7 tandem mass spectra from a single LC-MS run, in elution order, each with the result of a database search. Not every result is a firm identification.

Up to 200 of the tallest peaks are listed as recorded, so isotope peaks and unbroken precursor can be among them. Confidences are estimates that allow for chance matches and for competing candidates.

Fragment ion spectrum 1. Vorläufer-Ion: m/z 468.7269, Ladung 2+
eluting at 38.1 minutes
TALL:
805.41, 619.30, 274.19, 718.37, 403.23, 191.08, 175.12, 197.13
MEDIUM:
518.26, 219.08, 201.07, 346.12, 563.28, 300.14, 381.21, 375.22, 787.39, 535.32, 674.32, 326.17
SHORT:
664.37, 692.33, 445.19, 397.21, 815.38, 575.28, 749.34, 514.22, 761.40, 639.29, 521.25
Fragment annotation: y1 +R at 175.12; y2 +V at 274.19; y3 +E at 403.23; y4 +D at 518.26; y5 +T at 619.30; y6 +V at 718.37; y7 +S at 805.41; b2 +MS at 219.08; y7-H2O at 787.39; b2-H2O at 201.07; b3-H2O at 300.14; a2 at 191.08; int. TDE at 346.12; int. VTDE at 445.19
Proposed peptides:
1) MSVTDEVR	99%
Elemental formula: C37H65N11O15S; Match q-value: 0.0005; Measured neutral mass: 935.439 Da

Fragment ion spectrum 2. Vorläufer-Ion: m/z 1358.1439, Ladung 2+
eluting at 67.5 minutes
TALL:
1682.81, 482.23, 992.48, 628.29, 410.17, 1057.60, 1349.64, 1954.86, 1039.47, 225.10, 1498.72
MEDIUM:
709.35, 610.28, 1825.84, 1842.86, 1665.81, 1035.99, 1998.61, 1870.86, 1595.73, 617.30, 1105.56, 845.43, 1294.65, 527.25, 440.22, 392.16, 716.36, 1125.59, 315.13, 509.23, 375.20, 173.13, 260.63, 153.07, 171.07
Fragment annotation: y3 +NNK at 375.20; y5 +NQ at 617.30; y6 +V at 716.36; y8 +FE at 992.48; y9 +L at 1105.56; y13 at 1498.72; y15 +PS at 1682.81; y16 +C(+57.02) at 1842.86; b18 at 1870.86; y15-NH3 at 1665.81; y16-NH3 at 1825.84; b6-H2O at 527.25; b7-H2O at 628.29; prec-NH3^2 at 1349.64
Proposed peptides:
1) EGASTVTVQC(+57.02)PSGAQHLFEVNQNNK	90%
Elemental formula: C113H179N35O41S; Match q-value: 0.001; Measured neutral mass: 2714.273 Da

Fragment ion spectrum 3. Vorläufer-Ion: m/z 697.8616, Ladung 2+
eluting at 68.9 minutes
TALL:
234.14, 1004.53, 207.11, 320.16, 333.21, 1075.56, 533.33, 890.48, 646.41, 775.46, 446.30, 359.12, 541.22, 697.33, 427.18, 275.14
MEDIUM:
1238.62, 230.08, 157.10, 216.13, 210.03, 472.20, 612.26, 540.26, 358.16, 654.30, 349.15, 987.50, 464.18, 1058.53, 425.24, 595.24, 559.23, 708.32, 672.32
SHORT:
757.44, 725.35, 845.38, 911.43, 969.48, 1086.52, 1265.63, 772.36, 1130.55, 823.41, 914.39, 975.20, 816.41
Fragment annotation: y2 +SK at 234.14; y3 +V at 333.21; y4 +I at 446.30; y5 +S at 533.33; y6 +L at 646.41; y7 +E at 775.46; y8 +D at 890.48; y9 +N at 1004.53; y10 +A at 1075.56; y11 +Y at 1238.62; b2 +GV at 157.10; b3 +Y at 320.16; y2-H2O at 216.13; y7-H2O at 757.44; y9-NH3 at 987.50; y10-NH3 at 1058.53; int. ND at 230.08; int. YAN at 349.15; int. DEL at 358.16; int. NDE at 359.12; int. YAND at 464.18; int. NDEL at 472.20
Proposed peptides:
1) GVYANDELSIVSK	99%
Elemental formula: C61H99N15O22; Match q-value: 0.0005; Measured neutral mass: 1393.709 Da

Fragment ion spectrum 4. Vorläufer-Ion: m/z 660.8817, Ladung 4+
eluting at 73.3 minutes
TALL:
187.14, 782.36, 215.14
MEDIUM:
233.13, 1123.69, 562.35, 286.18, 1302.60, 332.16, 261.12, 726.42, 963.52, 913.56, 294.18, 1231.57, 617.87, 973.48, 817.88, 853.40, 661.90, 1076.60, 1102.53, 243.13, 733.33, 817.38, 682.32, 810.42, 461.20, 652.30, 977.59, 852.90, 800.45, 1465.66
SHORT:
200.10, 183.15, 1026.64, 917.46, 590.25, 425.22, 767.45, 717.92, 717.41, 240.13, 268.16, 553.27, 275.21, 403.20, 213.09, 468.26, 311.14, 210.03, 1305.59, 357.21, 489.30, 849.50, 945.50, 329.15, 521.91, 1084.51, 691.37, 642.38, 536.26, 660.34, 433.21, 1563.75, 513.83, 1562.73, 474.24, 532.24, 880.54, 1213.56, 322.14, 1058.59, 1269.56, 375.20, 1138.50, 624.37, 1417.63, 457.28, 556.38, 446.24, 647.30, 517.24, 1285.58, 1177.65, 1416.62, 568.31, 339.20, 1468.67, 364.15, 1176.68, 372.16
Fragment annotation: y2 +KK at 275.21; y5 +PAI at 556.38; y9 at 913.56; y9^2 at 457.28; y10 +L at 1026.64; y10^2 at 513.83; y11 +P at 1123.69; y11^2 at 562.35; y14^2 +EAQ at 726.42; b6 at 642.38; b8 +TG at 800.45; b9 +Y at 963.52; b10 +L at 1076.60; y12-NH3^2 at 617.87; y14-H2O^2 at 717.41; y14-NH3^2 at 717.92; b6-H2O at 624.37; b9-H2O at 945.50; b10-H2O at 1058.59; int. PLG at 268.16; int. EAQ-H2O at 311.14; int. TGY at 322.14; int. EAQ at 329.15; int. QPL at 339.20; int. KVE at 357.21
Proposed peptides:
1) AKVETITGYLIEAQPLGGSRPAIKK	90%
Elemental formula: C119H202N32O35; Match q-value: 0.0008; Measured neutral mass: 2639.498 Da

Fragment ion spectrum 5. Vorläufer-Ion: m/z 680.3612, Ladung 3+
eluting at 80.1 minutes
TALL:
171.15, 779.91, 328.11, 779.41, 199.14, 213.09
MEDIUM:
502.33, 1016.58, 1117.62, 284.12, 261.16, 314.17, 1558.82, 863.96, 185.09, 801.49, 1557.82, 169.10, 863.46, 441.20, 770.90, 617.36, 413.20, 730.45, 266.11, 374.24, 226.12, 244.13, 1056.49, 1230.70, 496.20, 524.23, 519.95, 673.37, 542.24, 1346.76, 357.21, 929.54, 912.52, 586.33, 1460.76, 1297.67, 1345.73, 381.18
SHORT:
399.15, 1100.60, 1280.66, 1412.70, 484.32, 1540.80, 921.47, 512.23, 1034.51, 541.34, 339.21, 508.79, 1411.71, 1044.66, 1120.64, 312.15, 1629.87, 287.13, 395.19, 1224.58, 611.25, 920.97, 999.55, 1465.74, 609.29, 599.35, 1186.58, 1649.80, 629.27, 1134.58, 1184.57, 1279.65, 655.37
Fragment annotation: y2 +NK at 261.16; y3 +L at 374.24; y4 +K at 502.33; y5 +D at 617.36; y6 +L at 730.45; y7 +A at 801.49; y8 +Q at 929.54; y9 +S at 1016.58; y9^2 at 508.79; y10 +T at 1117.62; y11 +L at 1230.70; y12 +D at 1345.73; y12^2 at 673.37; y13 +D at 1460.76; y14 +P at 1557.82; y14^2 at 779.41; y16^2 +PA at 863.46; y17^2 +D at 920.97; b2 +VV at 199.14; b3 +D at 314.17; y2-NH3 at 244.13; y3-NH3 at 357.21; y4-H2O at 484.32; y5-H2O at 599.35; y8-NH3 at 912.52; y9-NH3 at 999.55; y10-NH3 at 1100.60; y14-NH3 at 1540.80; y14-NH3^2 at 770.90; a2 at 171.15; int. PA at 169.10; int. DP-CO at 185.09; int. DP at 213.09; int. DPA at 284.12; int. SQA at 287.13; int. VDP at 312.15; int. PDD at 328.11; int. DPAP at 381.18; int. APDD at 399.15; int. PDDL at 441.20; int. PAPDD at 496.20; int. PDDLT at 542.24; int. PAPDDL at 609.29; int. PDDLTS at 629.27; y14^2 isotope at 779.91; y16^2 isotope at 863.96; y14 isotope at 1558.82
Proposed peptides:
1) VVDPAPDDLTSQALDKLNK	99%
Elemental formula: C88H147N23O32; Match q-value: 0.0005; Measured neutral mass: 2038.062 Da

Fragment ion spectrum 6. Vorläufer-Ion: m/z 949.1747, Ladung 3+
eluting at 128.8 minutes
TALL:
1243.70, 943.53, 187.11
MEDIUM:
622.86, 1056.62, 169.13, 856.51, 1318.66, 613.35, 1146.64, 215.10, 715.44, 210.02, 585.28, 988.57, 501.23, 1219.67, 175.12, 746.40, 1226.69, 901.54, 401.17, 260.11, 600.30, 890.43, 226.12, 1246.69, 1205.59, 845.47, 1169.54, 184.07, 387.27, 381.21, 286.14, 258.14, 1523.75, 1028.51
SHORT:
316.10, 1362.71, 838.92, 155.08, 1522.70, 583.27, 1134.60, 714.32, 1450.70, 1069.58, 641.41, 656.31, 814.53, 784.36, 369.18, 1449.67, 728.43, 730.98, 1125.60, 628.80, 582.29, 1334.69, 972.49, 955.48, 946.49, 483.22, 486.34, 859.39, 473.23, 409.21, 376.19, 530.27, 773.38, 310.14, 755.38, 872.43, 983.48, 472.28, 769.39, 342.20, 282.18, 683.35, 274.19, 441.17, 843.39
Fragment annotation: y1 +R at 175.12; y5 at 641.41; y6 +S at 728.43; y8 +GA at 856.51; y9 +S at 943.53; y9^2 at 472.28; y10 +L at 1056.62; b3 +(-17.03)-QTP at 310.14; b4 +V at 409.21; b11 at 1205.59; b12 +L at 1318.66; b15^2 +MQV at 838.92; a4 at 381.21
Proposed peptides:
1) (-17.03)-QTPVPEEGREVLMQVILSGASPLQKR	45%
2) (-17.03)-QTPVPEEGREVLMQVLLSGASPLQKR	45%
The I/L forms fit the peaks equally well.
Measured neutral mass: 2844.502 Da

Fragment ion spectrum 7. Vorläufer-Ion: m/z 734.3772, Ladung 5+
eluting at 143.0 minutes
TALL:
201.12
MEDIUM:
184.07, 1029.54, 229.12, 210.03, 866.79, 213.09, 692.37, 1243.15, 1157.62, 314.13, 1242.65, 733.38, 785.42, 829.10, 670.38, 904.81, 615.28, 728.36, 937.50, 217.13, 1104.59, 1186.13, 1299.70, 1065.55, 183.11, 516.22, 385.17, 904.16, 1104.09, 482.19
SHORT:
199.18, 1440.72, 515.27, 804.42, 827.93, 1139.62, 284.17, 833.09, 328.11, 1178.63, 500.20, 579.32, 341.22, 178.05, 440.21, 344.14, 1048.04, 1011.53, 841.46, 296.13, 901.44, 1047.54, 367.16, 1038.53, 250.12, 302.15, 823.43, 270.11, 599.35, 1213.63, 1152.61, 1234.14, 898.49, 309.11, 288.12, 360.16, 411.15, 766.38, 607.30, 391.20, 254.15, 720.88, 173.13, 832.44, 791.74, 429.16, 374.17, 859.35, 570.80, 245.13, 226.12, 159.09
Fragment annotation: y2 +HK at 284.17; y5 +TLT at 599.35; y6 +A at 670.38; y7 +D at 785.42; y9 +PF at 1029.54; y9^2 at 515.27; y10 +K at 1157.62; y10^2 at 579.32; y17^2 at 1047.54; y18^2 +I at 1104.09; y20^2 +NY at 1242.65; y22^3 +LI at 904.16; b2 +DL at 229.12; b3 +D at 344.14; b8 at 859.35; y9-H2O at 1011.53; y10-H2O at 1139.62; y10-NH3^2 at 570.80; y12-H2O at 1440.72; y17-H2O^2 at 1038.53; y20-NH3^2 at 1234.14; a2 at 201.12; int. DP at 213.09; int. PF-CO at 217.13; int. PF at 245.13; int. DTA-H2O at 270.11; int. DTA at 288.12; int. AMV at 302.15; int. PDT at 314.13; int. DPD at 328.11; int. LIN at 341.22; int. PFD at 360.16; int. PDTA at 385.17; int. INY at 391.20; int. DPDT at 429.16; int. PDTAM at 516.22; int. PDTAMV at 615.28; imm(W) at 159.09; y17^2 isotope at 1048.04; y18^2 isotope at 1104.59; y20^2 isotope at 1243.15
Proposed peptides:
1) DLDPDTAMVLINYIFFRGKWDKPFDATLTHK	90%
Elemental formula: C171H255N41O47S; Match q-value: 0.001; Measured neutral mass: 3666.850 Da

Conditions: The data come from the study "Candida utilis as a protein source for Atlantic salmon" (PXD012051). This one is from Salmo salar. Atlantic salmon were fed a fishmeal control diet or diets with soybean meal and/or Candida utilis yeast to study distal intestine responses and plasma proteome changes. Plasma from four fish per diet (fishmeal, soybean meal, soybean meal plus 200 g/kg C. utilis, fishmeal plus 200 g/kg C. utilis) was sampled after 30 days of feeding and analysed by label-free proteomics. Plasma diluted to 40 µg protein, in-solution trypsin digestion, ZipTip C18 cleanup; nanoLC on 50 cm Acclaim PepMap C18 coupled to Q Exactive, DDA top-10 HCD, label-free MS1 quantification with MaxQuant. Conditions of this sample: material: blood plasma. Protein digestion was performed with trypsin. Spectra were acquired on Q Exactive.